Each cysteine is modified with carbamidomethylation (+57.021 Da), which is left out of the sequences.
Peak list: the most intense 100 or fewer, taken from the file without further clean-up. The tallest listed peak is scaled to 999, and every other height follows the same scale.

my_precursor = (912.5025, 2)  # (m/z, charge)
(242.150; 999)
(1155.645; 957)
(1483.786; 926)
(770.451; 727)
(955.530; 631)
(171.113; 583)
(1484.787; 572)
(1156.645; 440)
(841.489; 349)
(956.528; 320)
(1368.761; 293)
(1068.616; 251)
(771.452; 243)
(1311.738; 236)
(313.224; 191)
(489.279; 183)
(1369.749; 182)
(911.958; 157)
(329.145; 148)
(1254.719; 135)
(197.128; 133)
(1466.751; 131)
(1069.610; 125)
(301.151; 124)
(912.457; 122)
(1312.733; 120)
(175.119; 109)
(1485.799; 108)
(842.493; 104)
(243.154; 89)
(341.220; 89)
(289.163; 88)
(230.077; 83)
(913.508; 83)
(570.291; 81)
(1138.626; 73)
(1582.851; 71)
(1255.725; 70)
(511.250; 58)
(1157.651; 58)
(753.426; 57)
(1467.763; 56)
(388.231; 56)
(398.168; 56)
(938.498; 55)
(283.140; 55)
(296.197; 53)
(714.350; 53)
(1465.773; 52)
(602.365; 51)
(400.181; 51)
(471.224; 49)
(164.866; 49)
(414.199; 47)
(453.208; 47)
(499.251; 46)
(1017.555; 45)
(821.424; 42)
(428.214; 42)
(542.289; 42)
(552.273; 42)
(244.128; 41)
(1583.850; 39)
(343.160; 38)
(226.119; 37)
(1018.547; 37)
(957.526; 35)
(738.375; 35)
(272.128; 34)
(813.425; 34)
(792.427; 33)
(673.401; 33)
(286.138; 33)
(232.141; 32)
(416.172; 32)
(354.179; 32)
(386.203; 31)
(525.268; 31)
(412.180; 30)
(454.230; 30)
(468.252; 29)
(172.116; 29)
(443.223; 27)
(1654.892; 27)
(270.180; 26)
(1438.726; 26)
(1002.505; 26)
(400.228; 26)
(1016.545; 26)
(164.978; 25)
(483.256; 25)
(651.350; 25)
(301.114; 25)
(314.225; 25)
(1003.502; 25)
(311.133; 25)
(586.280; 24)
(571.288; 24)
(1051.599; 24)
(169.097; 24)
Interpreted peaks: 242.15 = b3, 1155.65 = y11, 1483.79 = y15, 770.45 = y7, 955.53 = y9, 171.11 = b2, 1484.79 = y15+i, 1156.65 = y11+i, 841.49 = y8, 956.53 = y9+i, 1368.76 = y14, 1068.62 = y10, 771.45 = y7+i, 1311.74 = y13, 313.22 = a4, 489.28 = y4, 329.15 = internal-VN(deam)GG, 1254.72 = y12, 1466.75 = y15-NH3, 301.15 = internal-GGVS, 1312.73 = y13+i, 175.12 = y1, 1485.80 = y15+2i, 842.49 = y8+i, 243.15 = b3+i, 341.22 = b4, 289.16 = y2, 230.08 = internal-N(deam)GG, 570.29 = b7, 1138.63 = y11-NH3, 1582.85 = y16, 1255.73 = y12+i, 1157.65 = y11+2i, 753.43 = y7-NH3, 1467.76 = y15-NH3+i, 388.23 = y3, 938.50 = y9-NH3, 283.14 = internal-NAP, 1465.77 = y15-H2O, 602.37 = y5, 552.27 = b7-H2O, 244.13 = internal-GVS, 1583.85 = y16+i, 343.16 = internal-AVN(deam)G, 226.12 = internal-GVS-H2O, 957.53 = y9+2i, 738.38 = b9-H2O, 673.40 = y6, 286.14 = internal-AVN(deam), 354.18 = internal-NAPA, 386.20 = internal-SINA, 172.12 = b2+i, 651.35 = b8-H2O, 314.23 = a4+i, 1051.60 = y10-NH3, 169.10 = internal-AP
Possible peptides:
1. VAAVN(deam)GGVSINAPALTVNR, 99%
Modified residues: deamidation on N5
Chemical formula: C78H134N24O26
Error: +0.2 ppm
Protein match: Acetyl-CoA acetyltransferase (bktB, Q1LNN1)
Protein positions: 70-88
Precursor neutral mass: 1822.990 Da

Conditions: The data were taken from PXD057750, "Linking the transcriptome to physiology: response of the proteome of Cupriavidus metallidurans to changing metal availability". Sample from Cupriavidus metallidurans CH34. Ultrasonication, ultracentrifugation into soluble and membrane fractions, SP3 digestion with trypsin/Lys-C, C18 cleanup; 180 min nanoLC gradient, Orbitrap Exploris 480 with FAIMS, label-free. The sample: medium: Tris-buffered mineral salt medium with sodium gluconate. The digestion used trypsin. MS2 spectra: HCD, acquired on Orbitrap Exploris 480.